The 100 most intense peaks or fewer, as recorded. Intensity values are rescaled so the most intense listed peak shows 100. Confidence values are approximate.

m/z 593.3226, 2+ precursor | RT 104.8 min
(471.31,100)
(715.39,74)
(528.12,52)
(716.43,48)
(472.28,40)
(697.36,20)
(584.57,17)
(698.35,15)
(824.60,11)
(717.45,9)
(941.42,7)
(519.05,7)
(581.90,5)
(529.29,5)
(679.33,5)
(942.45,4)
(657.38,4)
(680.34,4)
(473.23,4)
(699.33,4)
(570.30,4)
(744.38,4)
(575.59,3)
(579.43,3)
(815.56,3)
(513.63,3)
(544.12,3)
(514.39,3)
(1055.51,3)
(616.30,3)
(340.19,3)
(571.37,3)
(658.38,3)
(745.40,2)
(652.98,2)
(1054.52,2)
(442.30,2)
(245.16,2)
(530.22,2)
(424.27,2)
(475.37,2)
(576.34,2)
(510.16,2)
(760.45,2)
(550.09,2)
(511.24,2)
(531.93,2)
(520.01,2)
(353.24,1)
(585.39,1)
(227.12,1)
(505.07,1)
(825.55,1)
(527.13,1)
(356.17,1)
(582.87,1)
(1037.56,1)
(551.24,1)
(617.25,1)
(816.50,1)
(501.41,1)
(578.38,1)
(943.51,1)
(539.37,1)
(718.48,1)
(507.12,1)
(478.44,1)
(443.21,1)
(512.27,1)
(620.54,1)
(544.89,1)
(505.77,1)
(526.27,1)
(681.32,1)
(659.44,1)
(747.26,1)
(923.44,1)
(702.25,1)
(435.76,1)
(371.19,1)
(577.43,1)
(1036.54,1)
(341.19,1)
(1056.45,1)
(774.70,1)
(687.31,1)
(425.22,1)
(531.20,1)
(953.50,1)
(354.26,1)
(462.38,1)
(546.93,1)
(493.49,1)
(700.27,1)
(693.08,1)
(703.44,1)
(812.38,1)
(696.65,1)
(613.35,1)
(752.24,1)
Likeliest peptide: EQLASSVPEIL
ID confidence: 99%
Lower-ranked matches: n/a
Modifications: none | Calculated monoisotopic mass: 1184.6289 Da | Precursor error: +1.5 ppm | Source protein: Lysosomal alpha-glucosidase (GAA, P10253) | Residues: 622-632 | Protein's organism: Homo sapiens | Observed mass: 1184.631 Da | Order not shown by the fragments: E1-L3, P8-E9
Peak assignments: 245.16 y_2, 424.27 b_4-H2O, 442.30 b_4, 443.21 b_4 isotope, 471.31 y_4, 472.28 y_4 isotope, 529.29 b_5, 530.22 b_5 isotope, 570.30 y_5, 584.57 parent-H2O++, 616.30 b_6, 617.25 b_6 isotope, 657.38 y_6, 697.36 b_7-H2O, 715.39 b_7, 744.38 y_7, 815.56 y_8, 816.50 y_8 isotope, 941.42 b_9, 942.45 b_9 isotope, 1054.52 b_10

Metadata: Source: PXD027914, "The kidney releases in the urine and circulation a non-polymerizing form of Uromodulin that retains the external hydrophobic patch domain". The material is from Homo sapiens. Sample conditions: method: Orbitrap Fusion Lumos, chymotrypsin digest, CID. For digestion, chymotrypsin was used. Dissociation method: CID. Fragments were measured at unit resolution, so match them within 0.5 m/z.